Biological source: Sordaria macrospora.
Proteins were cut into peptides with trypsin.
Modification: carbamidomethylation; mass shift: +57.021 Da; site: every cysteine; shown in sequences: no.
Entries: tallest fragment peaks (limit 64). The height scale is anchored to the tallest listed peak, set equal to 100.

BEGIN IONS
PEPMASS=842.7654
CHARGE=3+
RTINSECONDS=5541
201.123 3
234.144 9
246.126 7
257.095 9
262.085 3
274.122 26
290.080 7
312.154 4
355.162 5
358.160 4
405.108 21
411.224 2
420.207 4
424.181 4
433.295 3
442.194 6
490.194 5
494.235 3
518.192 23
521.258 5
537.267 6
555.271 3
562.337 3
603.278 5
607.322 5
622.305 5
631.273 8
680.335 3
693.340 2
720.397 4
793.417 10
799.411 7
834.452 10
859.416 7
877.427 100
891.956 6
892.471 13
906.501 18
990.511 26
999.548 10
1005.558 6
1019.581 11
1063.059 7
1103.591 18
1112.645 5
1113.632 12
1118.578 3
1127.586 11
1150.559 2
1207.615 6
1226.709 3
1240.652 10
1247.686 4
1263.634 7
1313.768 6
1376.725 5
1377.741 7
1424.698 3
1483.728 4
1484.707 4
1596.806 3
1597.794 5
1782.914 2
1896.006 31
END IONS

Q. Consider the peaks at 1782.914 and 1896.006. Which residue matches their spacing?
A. The spacing comes out at 113.092. That corresponds to leucine or isoleucine (L/I), residue mass 113.084.

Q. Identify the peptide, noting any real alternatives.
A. ICEDILSVLDQHLIPSATTGESK
Chance of being right: 0.99
Could also be: none found

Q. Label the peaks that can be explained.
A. 877.427 y(9), 1896.006 y(18), 990.511 y(10), 274.122 b(2), 518.192 b(4), 405.108 CED internal, 1103.591 y(11), 1240.652 y(12), 234.144 y(2), 631.273 b(5), 1263.634 parent++, 246.126 a(2), 290.080 CE internal, 859.416 y(9)-H2O, 891.956 y(17)++, 603.278 a(5), 622.305 y(6), 490.194 a(4), 521.258 y(5), 420.207 y(4), 1483.728 y(14), 358.160 EDI internal, 494.235 LDQH internal, 1118.578 y(21)-NH3++, 201.123 LS internal, 262.085 CE-CO internal, 1596.806 y(15), 1782.914 y(17), 693.340 y(7)

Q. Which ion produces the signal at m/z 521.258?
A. The ion y(5) gives the peak at m/z 521.258; it corresponds to the last 5 residues (TGESK), charge 1+.

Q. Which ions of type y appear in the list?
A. y2, y4, y5, y6, y7, y9, y10, y11, y12, y14, y15, y17 and y18.

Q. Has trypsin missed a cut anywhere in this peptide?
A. Zero missed sites.

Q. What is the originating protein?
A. 14-3-3 domain-containing protein (SMACR_00625, A0A8S8ZRF9), residues 95 to 117.